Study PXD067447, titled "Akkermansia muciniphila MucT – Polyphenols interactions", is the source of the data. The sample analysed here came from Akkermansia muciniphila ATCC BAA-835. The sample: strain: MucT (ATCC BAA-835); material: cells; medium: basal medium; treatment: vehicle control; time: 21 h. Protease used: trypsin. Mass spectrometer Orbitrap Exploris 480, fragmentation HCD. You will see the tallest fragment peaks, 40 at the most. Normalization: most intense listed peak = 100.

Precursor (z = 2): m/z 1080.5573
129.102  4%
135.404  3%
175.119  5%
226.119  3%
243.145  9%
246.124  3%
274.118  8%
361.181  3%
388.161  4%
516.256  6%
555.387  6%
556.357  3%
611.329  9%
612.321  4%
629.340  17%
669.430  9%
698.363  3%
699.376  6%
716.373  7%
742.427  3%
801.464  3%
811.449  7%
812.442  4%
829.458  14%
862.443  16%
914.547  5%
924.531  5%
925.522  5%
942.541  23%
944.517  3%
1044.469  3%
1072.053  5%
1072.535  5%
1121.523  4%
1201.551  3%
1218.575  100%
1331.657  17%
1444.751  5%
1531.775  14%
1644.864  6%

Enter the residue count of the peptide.
Length: 19 residues.

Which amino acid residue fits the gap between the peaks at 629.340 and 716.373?
The separation is 87.033, consistent with serine (S) at residue mass 87.032.

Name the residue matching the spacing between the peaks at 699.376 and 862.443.
Observed 163.067, residue mass 163.063, matched to tyrosine (Y).

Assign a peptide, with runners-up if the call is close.
SWNKLSLIPGSDYPQIADR, probability 0.99

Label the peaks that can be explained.
175.119 = y1; 226.119 = int. PQ; 243.145 = int. NK; 246.124 = a2; 274.118 = b2; 361.181 = y3; 388.161 = b3; 516.256 = b4; 611.329 = b5-H2O; 629.340 = b5; 698.363 = b6-H2O; 699.376 = y6; 716.373 = b6; 801.464 = a7; 811.449 = b7-H2O; 829.458 = b7; 862.443 = y7; 914.547 = a8; 924.531 = b8-H2O; 925.522 = b8-NH3; 942.541 = b8; 1072.053 = precursor-NH3++; 1121.523 = y10; 1201.551 = y11-NH3; 1218.575 = y11; 1331.657 = y12; 1444.751 = y13; 1531.775 = y14; 1644.864 = y15

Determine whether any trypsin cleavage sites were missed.
No cut occurred after K4, so the count is 1.

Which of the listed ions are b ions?
b2, b3, b4, b5, b6, b7 and b8.